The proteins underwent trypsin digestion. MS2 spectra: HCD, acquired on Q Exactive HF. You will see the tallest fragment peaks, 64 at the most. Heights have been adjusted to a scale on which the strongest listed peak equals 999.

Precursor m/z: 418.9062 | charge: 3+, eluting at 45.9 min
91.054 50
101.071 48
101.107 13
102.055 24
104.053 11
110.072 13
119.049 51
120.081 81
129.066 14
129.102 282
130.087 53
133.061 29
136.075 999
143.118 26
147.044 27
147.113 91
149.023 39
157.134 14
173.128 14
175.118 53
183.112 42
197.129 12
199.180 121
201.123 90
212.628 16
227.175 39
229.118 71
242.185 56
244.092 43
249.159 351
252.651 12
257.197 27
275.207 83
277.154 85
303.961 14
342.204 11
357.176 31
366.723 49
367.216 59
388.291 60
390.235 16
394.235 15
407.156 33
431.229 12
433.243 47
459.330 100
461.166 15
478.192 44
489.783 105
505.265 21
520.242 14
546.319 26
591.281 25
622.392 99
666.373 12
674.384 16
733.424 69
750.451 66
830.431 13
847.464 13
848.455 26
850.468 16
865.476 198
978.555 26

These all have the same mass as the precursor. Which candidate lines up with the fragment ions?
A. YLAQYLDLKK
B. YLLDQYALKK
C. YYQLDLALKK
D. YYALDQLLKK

YLLDQYALKK, labeled B. Totals of matched b and y ions: 8 for A, 14 for B, 5 for C and 4 for D.

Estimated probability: 0.99
Peak annotations:
mz,ion
136.08,imm. Y
249.16,a2
129.10,y1-H2O
865.48,y7
199.18,internal LL-CO
489.78,y8++
459.33,y4
622.39,y5
147.11,y1
201.12,internal LD-CO
277.15,b2
275.21,y2
229.12,internal LD
733.42,y6-NH3
750.45,y6
388.29,y3
367.22,y6-NH3++
242.19,internal LK
130.09,y1-NH3
101.07,imm. Q
433.24,y7++
478.19,internal DQYA
244.09,internal DQ
227.18,internal LL
407.16,internal DQY
357.18,internal LDQ
257.20,y2-H2O
848.46,y7-NH3
978.56,y8
546.32,y9++
505.27,b4
390.24,b3
520.24,internal LDQY
847.46,y7-H2O
101.11,imm. K
342.20,internal LLD